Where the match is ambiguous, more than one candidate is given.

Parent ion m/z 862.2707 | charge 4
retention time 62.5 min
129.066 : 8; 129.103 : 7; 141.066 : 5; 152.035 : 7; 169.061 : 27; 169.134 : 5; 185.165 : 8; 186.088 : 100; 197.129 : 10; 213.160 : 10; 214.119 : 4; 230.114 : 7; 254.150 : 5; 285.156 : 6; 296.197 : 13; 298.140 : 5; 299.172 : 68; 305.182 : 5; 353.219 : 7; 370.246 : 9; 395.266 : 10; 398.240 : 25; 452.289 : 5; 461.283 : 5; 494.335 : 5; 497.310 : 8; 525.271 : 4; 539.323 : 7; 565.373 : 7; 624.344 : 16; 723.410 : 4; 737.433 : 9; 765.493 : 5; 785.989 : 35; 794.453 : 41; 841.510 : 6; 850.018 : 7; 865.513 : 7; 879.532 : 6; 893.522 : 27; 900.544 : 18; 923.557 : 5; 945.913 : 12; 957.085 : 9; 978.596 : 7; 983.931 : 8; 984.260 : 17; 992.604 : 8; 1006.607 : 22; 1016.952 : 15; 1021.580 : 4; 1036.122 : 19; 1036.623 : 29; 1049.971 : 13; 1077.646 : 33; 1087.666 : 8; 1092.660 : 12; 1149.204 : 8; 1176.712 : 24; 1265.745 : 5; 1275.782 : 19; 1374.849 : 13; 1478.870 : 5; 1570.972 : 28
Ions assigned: 305.182: y3, 461.283: y4, 624.344: y5, 737.433: y6, 794.453: y7, 893.522: y8, 1006.607: y9, 1077.646: y10, 539.323: y10 2+, 1176.712: y11, 1275.782: y12, 1374.849: y13, 1570.972: y15, 785.989: y15 2+, 850.018: y16 2+, 900.544: y17 2+, 957.085: y18 2+, 992.604: y19 2+, 1036.122: y20 2+, 1092.660: y21 2+, 1149.204: y22 2+, 945.913: y27 3+, 983.931: y28 3+, 1016.952: y29 3+, 1049.971: y30 3+, 1087.666: y31 3+, 186.088: b2, 299.172: b3, 398.240: b4, 497.310: b5, 1021.580: b10, 129.103: y1-H2O, 841.510: y16-NH3 2+, 169.061: b2-NH3, 865.513: b17-H2O 2+, 370.246: a4, 169.134: PV-CO internal, 185.165: LV-CO internal, 197.129: PV internal, 213.160: LV internal, 214.119: VN internal, 230.114: TQ internal, 296.197: PVV internal, 298.140: PEA internal, 395.266: PVVV internal, 494.335: PVVVV internal, 565.373: PVVVVA internal, 984.260: y28 3+ M+1, 1036.623: y20 2+ M+1
Candidate: GQLVVNPEALKILSAITQPVVVVAIVGLYRTGK
Match probability: 0.99
Mods: none
Formula: C159H273N41O43
Monoisotopic mass: 3445.0436 Da
Share of listed intensity explained: 91%
Backbone bonds with an ion: 25 of 32
Source protein: Guanylate-binding protein 2 (GBP2, P32456)
Location: 19-51
Order taken from the database: G1-Q2, P7-L10, P19-V20, T31-K33

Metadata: The sample was taken from Homo sapiens. Enzymatic digestion was performed using trypsin. Dissociation method: HCD.